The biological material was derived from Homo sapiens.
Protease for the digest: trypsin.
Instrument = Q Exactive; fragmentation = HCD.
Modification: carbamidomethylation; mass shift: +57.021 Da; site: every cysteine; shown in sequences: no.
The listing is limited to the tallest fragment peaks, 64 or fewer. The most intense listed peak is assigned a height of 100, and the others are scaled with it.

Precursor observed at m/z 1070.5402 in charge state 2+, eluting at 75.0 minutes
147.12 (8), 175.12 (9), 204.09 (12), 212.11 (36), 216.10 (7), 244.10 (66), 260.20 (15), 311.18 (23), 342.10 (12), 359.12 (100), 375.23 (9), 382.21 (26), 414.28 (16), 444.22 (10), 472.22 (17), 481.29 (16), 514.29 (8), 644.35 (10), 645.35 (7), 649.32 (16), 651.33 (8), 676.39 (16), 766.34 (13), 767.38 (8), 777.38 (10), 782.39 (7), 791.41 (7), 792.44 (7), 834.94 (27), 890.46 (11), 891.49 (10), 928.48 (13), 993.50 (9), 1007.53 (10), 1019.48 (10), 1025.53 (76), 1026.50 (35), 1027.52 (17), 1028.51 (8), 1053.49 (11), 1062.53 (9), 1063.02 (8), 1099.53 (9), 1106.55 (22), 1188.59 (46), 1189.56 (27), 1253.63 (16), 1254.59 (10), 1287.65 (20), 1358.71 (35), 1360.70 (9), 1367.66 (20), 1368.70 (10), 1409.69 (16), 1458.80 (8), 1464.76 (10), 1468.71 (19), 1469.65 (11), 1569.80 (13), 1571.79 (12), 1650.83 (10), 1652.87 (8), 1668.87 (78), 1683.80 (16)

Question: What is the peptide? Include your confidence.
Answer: NEDIPNVAVYPHN(deam)GMIDLK [98%]

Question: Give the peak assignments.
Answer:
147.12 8 y_1
175.12 9 unknown
204.09 12 unknown
212.11 36 internal PN
216.10 7 a_2
244.10 66 b_2
260.20 15 y_2
311.18 23 internal PNV
342.10 12 b_3-NH3
359.12 100 b_3
375.23 9 y_3
382.21 26 internal PNVA
414.28 16 unknown
444.22 10 a_4
472.22 17 b_4
481.29 16 unknown
514.29 8 unknown
644.35 10 internal PNVAVY
645.35 7 unknown
649.32 16 unknown
651.33 8 unknown
676.39 16 y_6
766.34 13 unknown
767.38 8 unknown
777.38 10 unknown
782.39 7 b_7
791.41 7 y_7
792.44 7 unknown
834.94 27 y_15++
890.46 11 unknown
891.49 10 y_16++
928.48 13 y_8
993.50 9 unknown
1007.53 10 y_9-H2O
1019.48 10 unknown
1025.53 76 y_9
1026.50 35 unknown
1027.52 17 unknown
1028.51 8 unknown
1053.49 11 unknown
1062.53 9 unknown
1063.02 8 unknown
1099.53 9 unknown
1106.55 22 unknown
1188.59 46 y_10
1189.56 27 unknown
1253.63 16 unknown
1254.59 10 unknown
1287.65 20 y_11
1358.71 35 y_12
1360.70 9 unknown
1367.66 20 unknown
1368.70 10 unknown
1409.69 16 unknown
1458.80 8 unknown
1464.76 10 unknown
1468.71 19 unknown
1469.65 11 unknown
1569.80 13 unknown
1571.79 12 y_14
1650.83 10 y_15-H2O
1652.87 8 unknown
1668.87 78 y_15
1683.80 16 unknown